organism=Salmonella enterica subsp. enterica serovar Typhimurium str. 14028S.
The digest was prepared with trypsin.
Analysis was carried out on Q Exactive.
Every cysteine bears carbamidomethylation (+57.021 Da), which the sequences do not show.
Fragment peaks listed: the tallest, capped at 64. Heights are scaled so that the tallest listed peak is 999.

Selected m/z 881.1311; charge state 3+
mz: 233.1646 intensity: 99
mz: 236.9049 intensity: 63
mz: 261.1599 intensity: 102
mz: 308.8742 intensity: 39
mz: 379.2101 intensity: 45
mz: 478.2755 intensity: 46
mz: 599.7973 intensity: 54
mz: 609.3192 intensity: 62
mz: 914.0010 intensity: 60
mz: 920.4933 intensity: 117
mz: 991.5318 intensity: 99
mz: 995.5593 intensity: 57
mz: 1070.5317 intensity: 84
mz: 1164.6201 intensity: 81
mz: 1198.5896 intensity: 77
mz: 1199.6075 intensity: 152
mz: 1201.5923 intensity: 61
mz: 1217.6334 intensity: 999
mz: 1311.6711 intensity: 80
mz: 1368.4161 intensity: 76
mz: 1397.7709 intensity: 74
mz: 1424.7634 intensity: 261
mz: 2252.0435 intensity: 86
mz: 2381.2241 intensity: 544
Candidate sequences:
  FLFDEYVRQILPEANSQIVGFR, 99%
Elemental formula: C123H185N31O34; Theoretical neutral mass: 2640.3700 Da; Matched intensity: 84%; Backbone bonds with an ion: 10 of 21; Order not shown by the fragments: F1-L2, F3-E5, Y6-R8, P12-E13, N15-I18, G20-R22
Fragment ions: y11 = 1217.6334 | y20 = 2381.2241 | b11 = 1424.7634 | y11-H2O = 1199.6075 | y8 = 920.4933 | b2 = 261.1599 | a2 = 233.1646 | y9 = 991.5318 | b8 = 1070.5317 | b10 = 1311.6711 | b9 = 1198.5896 | y11++ = 609.3192 | y17++ = 995.5593 | b9++ = 599.7973 | y4 = 478.2755 | y3 = 379.2101